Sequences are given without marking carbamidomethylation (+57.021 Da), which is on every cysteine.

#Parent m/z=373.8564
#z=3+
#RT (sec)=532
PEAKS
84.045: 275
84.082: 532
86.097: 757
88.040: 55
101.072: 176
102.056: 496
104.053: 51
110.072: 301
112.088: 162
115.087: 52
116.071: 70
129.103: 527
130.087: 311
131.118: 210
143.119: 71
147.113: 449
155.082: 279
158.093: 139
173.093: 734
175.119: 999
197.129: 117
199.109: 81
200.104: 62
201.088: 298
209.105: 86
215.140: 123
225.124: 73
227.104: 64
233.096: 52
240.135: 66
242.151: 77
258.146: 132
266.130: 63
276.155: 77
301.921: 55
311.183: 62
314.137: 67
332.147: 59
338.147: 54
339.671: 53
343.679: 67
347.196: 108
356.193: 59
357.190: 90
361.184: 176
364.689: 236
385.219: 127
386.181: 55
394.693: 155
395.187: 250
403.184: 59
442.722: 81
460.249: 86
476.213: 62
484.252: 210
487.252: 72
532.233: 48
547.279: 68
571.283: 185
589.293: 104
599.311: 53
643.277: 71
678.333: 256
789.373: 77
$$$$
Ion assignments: 147.113 [y1 +K] | 276.155 [y2 +E] | 347.196 [y3 +A] | 484.252 [y4 +H] | 678.333 [y6 +GH] | 339.671 [y6^2] | 460.249 [y8^2 +LQ] | 201.088 [b2 +AE] | 129.103 [y1-H2O] | 130.087 [y1-NH3] | 258.146 [y2-H2O] | 789.373 [y7-NH3] | 394.693 [y7-H2O^2] | 395.187 [y7-NH3^2] | 173.093 [a2] | 332.147 [int. GHH] | 338.147 [int. HAE] | 403.184 [int. GHHA] | 84.045 [immonium E-H2O] | 84.082 [immonium K-NH3] | 86.097 [immonium L/I] | 101.072 [immonium Q] | 102.056 [immonium E] | 110.072 [immonium H]
Best candidate: AELQGHHAEK, 99%
Formula: C47H74N16O16 | Calculated mass: 1118.5469 Da | Bond coverage: 6 of 9 | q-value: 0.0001 | From protein: Tumor necrosis factor ligand superfamily member 13B (TNFSF13B, Q9Y275) | Neutral mass: 1118.547 Da | Order taken from the database: A1-E2, L3-Q4, G5-H6

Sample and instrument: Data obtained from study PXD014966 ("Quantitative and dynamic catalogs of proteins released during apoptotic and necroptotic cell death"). The biological source of the sample is Homo sapiens. The sample: time: 1 h; method: label-free. The proteins were cleaved with trypsin. The experiment used HCD for fragmentation.